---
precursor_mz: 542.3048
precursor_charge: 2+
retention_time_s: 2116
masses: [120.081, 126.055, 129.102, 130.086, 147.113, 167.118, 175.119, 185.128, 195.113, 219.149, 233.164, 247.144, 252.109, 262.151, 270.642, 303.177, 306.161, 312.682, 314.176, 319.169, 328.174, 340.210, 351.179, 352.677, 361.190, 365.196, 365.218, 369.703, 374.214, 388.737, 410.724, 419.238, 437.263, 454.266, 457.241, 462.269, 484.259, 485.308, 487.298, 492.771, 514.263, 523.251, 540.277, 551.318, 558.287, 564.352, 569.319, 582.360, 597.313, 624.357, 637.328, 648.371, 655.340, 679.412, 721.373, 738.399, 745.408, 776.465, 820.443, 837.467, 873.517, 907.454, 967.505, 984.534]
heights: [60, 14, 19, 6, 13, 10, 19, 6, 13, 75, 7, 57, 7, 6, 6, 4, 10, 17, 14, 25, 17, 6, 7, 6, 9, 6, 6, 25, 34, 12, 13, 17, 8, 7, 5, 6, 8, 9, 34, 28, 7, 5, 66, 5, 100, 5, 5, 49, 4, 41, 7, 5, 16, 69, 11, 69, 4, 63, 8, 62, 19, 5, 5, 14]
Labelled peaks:
- a2, 219.149
- y6, 738.399
- y7, 837.467
- imm F, 120.081
- b2, 247.144
- y5, 624.357
- y3, 374.214
- y4, 487.298
- y8 2+, 492.771
- y6 2+, 369.703
- y1, 175.119
- y5 2+, 312.682
- y7 2+, 419.238
- y8, 984.534
- y7-NH3 2+, 410.724
- y6-NH3, 721.373
- y6-NH3 2+, 361.190
- y8-NH3 2+, 484.259
- y7-NH3, 820.443
- int VNH, 351.179
- int NH, 252.109
- int IA, 185.128
- y8-NH3, 967.505
- a5, 569.319
- b5, 597.313
- y2, 303.177
First choice: VFVNHIAQR
Match probability: 0.99
Next best: none
PTMs: none | Mass error: -3.2 ppm | Share of listed intensity explained: 49% | Backbone bonds with an ion: 8 of 8 | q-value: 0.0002 | Protein's organism: Marchantia polymorpha | Order not shown by the fragments: none

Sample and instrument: The origin of the sample is Marchantia polymorpha. Digest: trypsin. Recorded with HCD fragmentation (instrument: Orbitrap Exploris 480).